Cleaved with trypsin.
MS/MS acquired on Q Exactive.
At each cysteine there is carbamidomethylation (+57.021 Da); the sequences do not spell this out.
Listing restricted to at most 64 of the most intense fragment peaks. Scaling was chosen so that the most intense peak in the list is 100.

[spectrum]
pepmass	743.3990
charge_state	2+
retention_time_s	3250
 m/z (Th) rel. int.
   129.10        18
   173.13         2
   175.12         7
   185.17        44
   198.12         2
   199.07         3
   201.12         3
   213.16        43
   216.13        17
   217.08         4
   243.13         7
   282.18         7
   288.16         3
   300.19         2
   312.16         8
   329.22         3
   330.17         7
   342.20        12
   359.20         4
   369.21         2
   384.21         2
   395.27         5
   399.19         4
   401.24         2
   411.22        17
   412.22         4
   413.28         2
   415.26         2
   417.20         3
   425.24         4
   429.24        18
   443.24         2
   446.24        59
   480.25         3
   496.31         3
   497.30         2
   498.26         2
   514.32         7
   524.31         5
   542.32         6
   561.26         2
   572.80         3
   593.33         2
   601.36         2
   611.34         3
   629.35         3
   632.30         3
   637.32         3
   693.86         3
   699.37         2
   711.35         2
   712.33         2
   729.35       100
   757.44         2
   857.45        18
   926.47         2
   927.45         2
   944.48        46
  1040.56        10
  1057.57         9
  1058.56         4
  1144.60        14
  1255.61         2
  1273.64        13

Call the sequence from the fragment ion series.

For the precursor at m/z 743.3990 in charge state 2+, the neutral mass is 1484.783 Da.

In the y series, reading runs from the C-terminus and begins at water plus a proton (19.018):
y1 175.12: +156.10 = R
y3 359.20: +184.08 = a gap that fits P + S (order open)
y4 446.24: +87.04 = S
y5 561.26: +115.02 = D
y6 632.30: +71.04 = A
y7 729.35: +97.05 = P
y8 857.45: +128.10 = K
y9 944.48: +87.03 = S
y10 1057.57: +113.09 = L/I
y11 1144.60: +87.03 = S
y12 1273.64: +129.04 = E
Gap from the last y ion to MH+: 212.15 = a gap that fits L/I + V (order open)

Starting from a proton (1.007), the b series reads from the N-terminus:
b2 213.16: +212.15 = a gap that fits L/I + V (order open)
b3 342.20: +129.04 = E
b4 429.24: +87.04 = S
b5 542.32: +113.08 = L/I
b6 629.35: +87.03 = S
b7 757.44: +128.09 = K
b ion 1040.56: +283.12 = a gap that fits P + W (order open)

What the steps support is (212.15 Da)ESLSKPADS(184.08 Da)R; they leave the rest open. Each L may be isoleucine.

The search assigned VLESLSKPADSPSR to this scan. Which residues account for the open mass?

212.15: VL, 212.152 by calculation
184.08: PS, 184.085 by calculation
Calculated mass 1484.783 Da; observed 1484.783 Da.

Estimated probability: 0.99
Fragment ions: int. SL-CO 173.13, y1 175.12, a2 185.17, int. SK-H2O 198.12, int. ES-H2O 199.07, int. SL 201.12, b2 213.16, int. SK 216.13, int. ES 217.08, int. LE 243.13, int. SLS 288.16, int. LES-H2O 312.16, int. LSK 329.22, int. LES 330.17, b3 342.20, y3 359.20, a4 401.24, b4-H2O 411.22, int. KPAD 412.22, int. ESLS 417.20, b4 429.24, y4 446.24, a5 514.32, b5-H2O 524.31, b5 542.32, y5 561.26, y11²⁺ 572.80, a6 601.36, b6-H2O 611.34, b6 629.35, y6 632.30, y12²⁺ 637.32, y13²⁺ 693.86, y7-H2O 711.35, y7-NH3 712.33, y7 729.35, b7 757.44, y8 857.45, y9-H2O 926.47, y9-NH3 927.45, y9 944.48, b10 1040.56, y10 1057.57, y11 1144.60, y12 1273.64